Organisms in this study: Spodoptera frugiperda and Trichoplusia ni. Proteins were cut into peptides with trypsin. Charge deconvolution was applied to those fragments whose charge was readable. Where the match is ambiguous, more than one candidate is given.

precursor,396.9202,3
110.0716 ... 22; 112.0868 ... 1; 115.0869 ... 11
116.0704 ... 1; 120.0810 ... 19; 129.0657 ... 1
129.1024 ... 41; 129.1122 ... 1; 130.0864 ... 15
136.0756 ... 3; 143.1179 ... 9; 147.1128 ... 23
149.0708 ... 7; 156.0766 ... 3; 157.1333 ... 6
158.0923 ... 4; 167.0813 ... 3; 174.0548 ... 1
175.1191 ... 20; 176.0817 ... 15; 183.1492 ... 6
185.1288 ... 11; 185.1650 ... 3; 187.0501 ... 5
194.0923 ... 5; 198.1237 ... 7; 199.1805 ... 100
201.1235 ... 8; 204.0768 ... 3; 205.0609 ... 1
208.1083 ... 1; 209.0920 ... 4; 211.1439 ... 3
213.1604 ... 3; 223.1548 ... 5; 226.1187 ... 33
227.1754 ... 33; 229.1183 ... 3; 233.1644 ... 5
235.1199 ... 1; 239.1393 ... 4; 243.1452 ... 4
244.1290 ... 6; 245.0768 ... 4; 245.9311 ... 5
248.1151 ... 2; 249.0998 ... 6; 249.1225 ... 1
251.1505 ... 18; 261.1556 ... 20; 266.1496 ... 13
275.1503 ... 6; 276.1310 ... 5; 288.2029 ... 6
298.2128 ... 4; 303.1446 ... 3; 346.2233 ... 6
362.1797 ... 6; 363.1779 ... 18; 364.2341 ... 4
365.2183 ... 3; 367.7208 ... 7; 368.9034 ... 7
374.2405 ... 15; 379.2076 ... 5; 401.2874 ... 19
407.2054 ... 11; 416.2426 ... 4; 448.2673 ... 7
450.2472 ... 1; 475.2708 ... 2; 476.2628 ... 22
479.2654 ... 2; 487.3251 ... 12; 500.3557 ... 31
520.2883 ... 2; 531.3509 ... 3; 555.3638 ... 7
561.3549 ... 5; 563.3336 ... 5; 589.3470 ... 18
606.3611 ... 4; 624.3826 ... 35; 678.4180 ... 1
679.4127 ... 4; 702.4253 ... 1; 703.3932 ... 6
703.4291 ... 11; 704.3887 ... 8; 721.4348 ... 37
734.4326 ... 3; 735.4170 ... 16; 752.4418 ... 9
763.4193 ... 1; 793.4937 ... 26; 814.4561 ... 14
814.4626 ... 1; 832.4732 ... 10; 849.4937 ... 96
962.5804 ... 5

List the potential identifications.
{"LLLPQHLLNK": "firm, 99%"}

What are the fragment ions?
147.1128 [y1], 261.1556 [y2], 374.2405 [y3], 487.3251 [y4], 624.3826 [y5], 752.4418 [y6], 849.4937 [y7], 962.5804 [y8], 227.1754 [b2], 702.4253 [b6], 129.1024 [y1-18], 130.0864 [y1-17], 243.1452 [y2-18], 244.1290 [y2-17], 735.4170 [y6-17], 832.4732 [y7-17], 199.1805 [a2], 363.1779 [int. PQH], 364.2341 [int. HLL], 379.2076 [int. QHL], 476.2628 [int. LPQH], 589.3470 [int. PQHLL], 703.3932 [int. PQHLLN], 110.0716 [imm(H)]

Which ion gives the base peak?
Ion a2 is the peak at m/z 199.1805: the first 2 residues (LL), charge 1+, minus CO.

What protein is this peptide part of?
SFRICE_019526 (LOC118268857, A0A2H1VDG5, Spodoptera frugiperda), residues 394 to 403.